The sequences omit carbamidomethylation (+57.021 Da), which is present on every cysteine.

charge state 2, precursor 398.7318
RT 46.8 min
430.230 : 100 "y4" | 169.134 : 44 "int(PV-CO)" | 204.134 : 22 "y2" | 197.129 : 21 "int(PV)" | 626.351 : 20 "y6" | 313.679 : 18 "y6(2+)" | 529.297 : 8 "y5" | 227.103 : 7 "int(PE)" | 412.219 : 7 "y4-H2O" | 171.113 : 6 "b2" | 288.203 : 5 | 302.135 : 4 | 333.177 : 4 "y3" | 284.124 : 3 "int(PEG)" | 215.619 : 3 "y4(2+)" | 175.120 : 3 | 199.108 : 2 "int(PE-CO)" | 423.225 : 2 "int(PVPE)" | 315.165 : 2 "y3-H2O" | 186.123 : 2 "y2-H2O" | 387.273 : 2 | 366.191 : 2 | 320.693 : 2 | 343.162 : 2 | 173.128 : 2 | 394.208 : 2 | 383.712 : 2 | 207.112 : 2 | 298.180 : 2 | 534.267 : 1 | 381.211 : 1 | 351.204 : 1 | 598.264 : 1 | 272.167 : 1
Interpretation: GIPVPEGK
Confidence in the match: firm
Other contenders: none found
Molecular formula: C36H61N9O11 | Backbone bonds with an ion: 5 of 7 | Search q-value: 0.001 | Protein match: Succinate--CoA ligase [ADP-forming] subunit beta (sucC, O67546) | Organism: Aquifex aeolicus | Observed mass: 795.449 Da | Cleavage: one end was not made by the enzyme | Order not shown by the fragments: G1-I2, G7-K8

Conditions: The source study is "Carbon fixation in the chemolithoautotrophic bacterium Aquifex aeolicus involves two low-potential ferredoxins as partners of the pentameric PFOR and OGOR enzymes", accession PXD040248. Sample from Aquifex aeolicus. Conditions of this sample: strain: VF5; material: cells; medium: SME mineral medium with thiosulfate under H2/CO2; time: late exponential phase; extract: total protein extract (5% SDS), S-Trap digestion. enzyme=trypsin. Instrument: Q Exactive, HCD.